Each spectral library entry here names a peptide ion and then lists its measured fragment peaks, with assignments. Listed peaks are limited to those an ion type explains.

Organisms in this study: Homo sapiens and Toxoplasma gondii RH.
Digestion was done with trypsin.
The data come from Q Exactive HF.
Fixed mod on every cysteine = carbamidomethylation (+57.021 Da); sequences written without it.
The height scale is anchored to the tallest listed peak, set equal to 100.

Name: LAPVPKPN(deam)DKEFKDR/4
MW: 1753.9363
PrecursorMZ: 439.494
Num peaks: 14
120.081 6 imm F
157.134 5 a2
175.120 22 y1
456.211 5 internal-KPN(deam)D
469.243 25 y7^2
526.754 27 y8^2
565.308 26 y4
575.281 91 y9^2
639.333 12 y10^2
694.349 26 y5
822.442 28 y6
937.474 18 y7
1052.501 52 y8
1149.554 100 y9
Certainty: 99%